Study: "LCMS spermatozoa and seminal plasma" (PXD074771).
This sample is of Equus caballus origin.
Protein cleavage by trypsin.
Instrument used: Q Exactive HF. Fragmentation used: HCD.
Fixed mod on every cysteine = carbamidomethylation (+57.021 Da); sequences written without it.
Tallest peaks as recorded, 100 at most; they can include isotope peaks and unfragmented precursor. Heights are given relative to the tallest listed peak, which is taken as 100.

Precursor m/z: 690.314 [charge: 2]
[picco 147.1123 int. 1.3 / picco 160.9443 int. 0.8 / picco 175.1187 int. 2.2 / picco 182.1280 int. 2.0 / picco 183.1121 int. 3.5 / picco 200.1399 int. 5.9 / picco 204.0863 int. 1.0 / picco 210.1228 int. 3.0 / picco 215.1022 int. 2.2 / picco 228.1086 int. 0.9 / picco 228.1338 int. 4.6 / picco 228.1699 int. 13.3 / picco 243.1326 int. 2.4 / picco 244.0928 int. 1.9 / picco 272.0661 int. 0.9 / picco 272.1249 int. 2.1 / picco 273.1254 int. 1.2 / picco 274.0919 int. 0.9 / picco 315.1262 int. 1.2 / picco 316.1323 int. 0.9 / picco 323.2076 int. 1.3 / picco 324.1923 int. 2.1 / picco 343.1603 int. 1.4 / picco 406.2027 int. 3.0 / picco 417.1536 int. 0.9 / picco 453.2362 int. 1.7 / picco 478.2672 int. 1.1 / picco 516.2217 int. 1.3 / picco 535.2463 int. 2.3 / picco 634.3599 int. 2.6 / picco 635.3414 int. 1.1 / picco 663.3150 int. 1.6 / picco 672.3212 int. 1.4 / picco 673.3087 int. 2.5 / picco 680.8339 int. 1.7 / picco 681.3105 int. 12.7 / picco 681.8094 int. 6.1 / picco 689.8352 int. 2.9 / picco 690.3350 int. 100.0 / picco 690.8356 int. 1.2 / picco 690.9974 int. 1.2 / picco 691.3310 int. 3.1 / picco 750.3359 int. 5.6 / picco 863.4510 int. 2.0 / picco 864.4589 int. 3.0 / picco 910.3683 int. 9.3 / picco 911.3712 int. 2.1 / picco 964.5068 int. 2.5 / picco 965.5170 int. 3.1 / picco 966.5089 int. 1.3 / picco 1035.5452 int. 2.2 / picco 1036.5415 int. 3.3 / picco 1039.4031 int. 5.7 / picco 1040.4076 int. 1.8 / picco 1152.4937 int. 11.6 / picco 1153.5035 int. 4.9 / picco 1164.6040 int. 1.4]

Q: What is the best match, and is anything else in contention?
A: QVLECSQEGSSR (0.99)

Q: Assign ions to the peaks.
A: 175.1187 is y1 | 200.1399 is a2 | 210.1228 is b2-H2O | 228.1338 is b2 | 243.1326 is internal-LE | 323.2076 is b3-H2O | 324.1923 is b3-NH3 | 406.2027 is y4 | 453.2362 is b4-NH3 | 535.2463 is y5 | 681.3105 is prec-H2O++ | 681.8094 is prec-H2O++ M+1 | 750.3359 is y7 | 910.3683 is y8 | 911.3712 is y8 M+1 | 1039.4031 is y9 | 1040.4076 is y9 M+1 | 1152.4937 is y10 | 1153.5035 is y10 M+1

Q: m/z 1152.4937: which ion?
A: The ion observed at m/z 1152.4937 is y10. It represents the last 10 residues (LECSQEGSSR), charge 1+.

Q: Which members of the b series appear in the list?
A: b2.

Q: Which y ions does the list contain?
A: y1, y4, y5, y7, y8, y9 and y10.

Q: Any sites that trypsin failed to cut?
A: Zero.